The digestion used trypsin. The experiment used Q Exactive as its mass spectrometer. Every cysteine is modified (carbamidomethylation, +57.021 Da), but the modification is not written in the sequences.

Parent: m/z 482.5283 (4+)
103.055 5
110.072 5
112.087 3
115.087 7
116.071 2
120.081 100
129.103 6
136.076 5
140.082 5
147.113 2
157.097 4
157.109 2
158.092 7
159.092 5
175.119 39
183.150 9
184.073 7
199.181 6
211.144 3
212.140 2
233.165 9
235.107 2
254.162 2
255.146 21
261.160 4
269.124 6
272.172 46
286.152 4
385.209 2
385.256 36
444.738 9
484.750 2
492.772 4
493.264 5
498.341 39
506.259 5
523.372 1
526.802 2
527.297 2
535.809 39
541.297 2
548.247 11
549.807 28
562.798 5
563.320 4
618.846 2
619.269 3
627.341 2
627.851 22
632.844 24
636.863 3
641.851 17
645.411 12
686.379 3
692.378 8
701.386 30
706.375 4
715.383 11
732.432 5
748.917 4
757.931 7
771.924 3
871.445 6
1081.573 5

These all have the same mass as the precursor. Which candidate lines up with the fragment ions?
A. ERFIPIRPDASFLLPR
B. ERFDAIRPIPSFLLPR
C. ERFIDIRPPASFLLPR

Answer B: ERFDAIRPIPSFLLPR. b and y ions with a match: 10 for A, 13 for B and 10 for C.

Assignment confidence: near certain, 99%
Matched peaks: 112.087: imm(R-17), 120.081: imm(F), 157.109: y1-18, 158.092: y1-17, 175.119: y1, 183.150: internal PI-28, 211.144: internal PI, 233.165: internal FL-28, 235.107: internal SF, 254.162: y2-18, 255.146: y2-17, 261.160: internal FL, 269.124: b2-17, 272.172: y2, 286.152: b2, 385.256: y3, 444.738: b7^2, 484.750: b8-17^2, 493.264: b8^2, 498.341: y4, 541.297: b9-17^2, 548.247: b4, 549.807: b9^2, 632.844: b11-18^2, 641.851: b11^2, 645.411: y5, 706.375: b12-18^2, 715.383: b12^2, 771.924: b13^2, 871.445: b7-17, 1081.573: b9-17